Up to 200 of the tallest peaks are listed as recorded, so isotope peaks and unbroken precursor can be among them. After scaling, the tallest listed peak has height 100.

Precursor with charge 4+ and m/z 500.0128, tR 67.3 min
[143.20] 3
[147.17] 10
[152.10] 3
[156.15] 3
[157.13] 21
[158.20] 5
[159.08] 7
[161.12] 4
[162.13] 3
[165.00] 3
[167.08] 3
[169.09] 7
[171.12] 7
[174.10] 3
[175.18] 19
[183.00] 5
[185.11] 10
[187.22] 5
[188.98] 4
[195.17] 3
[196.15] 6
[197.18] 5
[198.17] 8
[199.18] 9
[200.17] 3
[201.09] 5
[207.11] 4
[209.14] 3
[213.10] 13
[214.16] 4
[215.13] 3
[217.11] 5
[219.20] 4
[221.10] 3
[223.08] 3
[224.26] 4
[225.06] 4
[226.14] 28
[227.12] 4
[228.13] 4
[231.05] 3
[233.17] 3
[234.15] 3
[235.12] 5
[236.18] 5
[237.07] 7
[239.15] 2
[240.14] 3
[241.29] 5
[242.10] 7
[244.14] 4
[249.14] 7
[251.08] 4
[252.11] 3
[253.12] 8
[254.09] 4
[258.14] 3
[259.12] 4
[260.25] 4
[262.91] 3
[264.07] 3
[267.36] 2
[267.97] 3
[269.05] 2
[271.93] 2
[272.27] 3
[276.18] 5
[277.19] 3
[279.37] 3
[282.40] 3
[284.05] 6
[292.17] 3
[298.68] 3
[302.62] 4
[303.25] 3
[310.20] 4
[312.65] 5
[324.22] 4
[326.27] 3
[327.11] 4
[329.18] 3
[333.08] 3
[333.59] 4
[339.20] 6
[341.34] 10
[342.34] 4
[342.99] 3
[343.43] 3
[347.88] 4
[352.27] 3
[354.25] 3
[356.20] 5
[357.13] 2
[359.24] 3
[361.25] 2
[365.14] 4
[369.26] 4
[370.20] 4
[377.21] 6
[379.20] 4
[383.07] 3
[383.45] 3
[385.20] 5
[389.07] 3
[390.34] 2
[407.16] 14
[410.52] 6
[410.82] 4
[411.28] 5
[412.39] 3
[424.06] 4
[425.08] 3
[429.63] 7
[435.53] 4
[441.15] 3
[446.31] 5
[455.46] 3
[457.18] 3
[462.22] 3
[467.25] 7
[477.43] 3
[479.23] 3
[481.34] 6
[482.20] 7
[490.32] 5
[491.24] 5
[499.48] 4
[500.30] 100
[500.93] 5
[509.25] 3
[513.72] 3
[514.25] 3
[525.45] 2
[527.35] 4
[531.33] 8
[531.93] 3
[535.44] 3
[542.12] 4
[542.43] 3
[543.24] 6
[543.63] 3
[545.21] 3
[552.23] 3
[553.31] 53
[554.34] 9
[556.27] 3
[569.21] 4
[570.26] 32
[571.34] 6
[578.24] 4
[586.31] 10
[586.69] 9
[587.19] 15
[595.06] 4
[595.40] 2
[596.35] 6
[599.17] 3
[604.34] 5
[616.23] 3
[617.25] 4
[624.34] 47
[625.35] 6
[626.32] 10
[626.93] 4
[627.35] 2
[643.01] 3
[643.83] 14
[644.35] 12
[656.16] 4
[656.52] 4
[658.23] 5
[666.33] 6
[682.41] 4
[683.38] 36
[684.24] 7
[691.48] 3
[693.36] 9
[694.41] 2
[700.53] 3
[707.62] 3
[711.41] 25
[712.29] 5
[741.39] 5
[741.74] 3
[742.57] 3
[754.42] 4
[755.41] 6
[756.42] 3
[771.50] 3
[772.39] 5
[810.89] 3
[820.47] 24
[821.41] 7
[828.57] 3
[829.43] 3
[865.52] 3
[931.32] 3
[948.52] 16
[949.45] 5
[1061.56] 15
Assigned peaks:
y1 175.18
y2 276.18
y3 407.16
y4 570.26
y5 683.38
y6 820.47
y7 948.52
y8 1061.56
y10++ 643.83
b2 185.11
b3++ 171.12
b5 553.31
b6 624.34
b6++ 312.65
b7 711.41
b7++ 356.20
y2-NH3 259.12
y5-NH3 666.33
b3-NH3 324.22
b7-H2O 693.36
a6 596.35
a2 or y1-H2O 157.13
b5 iso1 554.34
y4 iso1 571.34
b6 iso1 625.35
y5 iso1 684.24
b7 iso1 712.29
y6 iso1 821.41
y7 iso1 949.45
Peptide candidates:
1) ALRPDASPQLQHLYMTR (prob. 99%)
Mods: none; Molecular formula: C87H141N27O25S; Share of listed intensity explained: 34%; Backbone bonds with an ion: 13 of 16; Protein: Uncharacterized protein (AB1Y20_013583, A0AB34IFI7); Protein positions: 789-805; Organism: Prymnesium parvum; Residues whose order the peaks leave open: A1-L2, P4-D5, P8-Q9

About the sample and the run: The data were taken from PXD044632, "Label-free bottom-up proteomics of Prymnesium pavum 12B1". This sample is of Prymnesium parvum origin. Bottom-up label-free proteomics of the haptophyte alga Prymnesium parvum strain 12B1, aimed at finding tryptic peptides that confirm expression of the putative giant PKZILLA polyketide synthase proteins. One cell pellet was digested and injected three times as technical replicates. The sample: strain: 12B1; material: lyophilized cell pellet; extract: tryptic peptides (urea/SDS lysate). The proteins underwent trypsin digestion. How were the spectra acquired? On Orbitrap Fusion, using HCD. Low-resolution MS/MS; allow 0.5 m/z on fragment masses.